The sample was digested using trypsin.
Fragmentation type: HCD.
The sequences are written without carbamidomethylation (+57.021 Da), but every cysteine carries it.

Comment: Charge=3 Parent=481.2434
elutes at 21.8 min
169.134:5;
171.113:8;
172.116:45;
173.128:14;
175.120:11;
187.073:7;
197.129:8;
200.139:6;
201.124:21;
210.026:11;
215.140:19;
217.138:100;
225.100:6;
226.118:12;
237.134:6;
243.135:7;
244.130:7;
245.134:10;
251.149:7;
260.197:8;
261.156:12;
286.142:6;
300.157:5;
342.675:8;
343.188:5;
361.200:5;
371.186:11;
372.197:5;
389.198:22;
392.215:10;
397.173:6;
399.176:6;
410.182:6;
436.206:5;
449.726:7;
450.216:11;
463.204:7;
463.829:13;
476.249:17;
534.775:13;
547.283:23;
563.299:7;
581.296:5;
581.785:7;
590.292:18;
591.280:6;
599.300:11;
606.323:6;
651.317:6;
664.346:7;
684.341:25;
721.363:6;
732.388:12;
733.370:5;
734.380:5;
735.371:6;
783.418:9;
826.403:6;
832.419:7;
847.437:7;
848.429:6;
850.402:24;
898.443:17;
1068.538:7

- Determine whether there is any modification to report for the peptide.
  No, there is none to report.

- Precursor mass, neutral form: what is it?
  Multiplying (m/z − 1.00728) by 3 gives a neutral mass of 1440.708 Da.

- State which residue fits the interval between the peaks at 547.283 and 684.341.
  gap=137.058; residue=histidine (H); residue mass=137.059

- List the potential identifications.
  MIEGLDVHASQNK
Certainty: 0.99

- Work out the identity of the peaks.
  171.113 = int(GL) | 187.073 = int(EG) | 215.140 = int(IE-CO) | 217.138 = a2 | 237.134 = int(VH) | 243.135 = int(IE) | 244.130 = y2-NH3 | 245.134 = b2 | 261.156 = y2 | 286.142 = int(GLD) | 300.157 = int(IEG) | 342.675 = y6++ | 392.215 = y7++ | 449.726 = y8++ | 476.249 = y4 | 534.775 = y10++ | 547.283 = y5 | 590.292 = y11-H2O++ | 591.280 = b11++ | 599.300 = y11++ | 684.341 = y6 | 721.363 = p++ | 783.418 = y7 | 898.443 = y8 | 1068.538 = y10

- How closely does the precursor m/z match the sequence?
  The calculated m/z is 481.2416, so the error is +3.6 ppm.

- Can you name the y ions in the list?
  y2, y4, y5, y6, y7, y8, y10 and y11.

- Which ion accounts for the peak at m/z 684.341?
  The signal at m/z 684.341 is annotated y6: the last 6 residues (HASQNK), charge 1+.

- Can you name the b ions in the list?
  b2 and b11.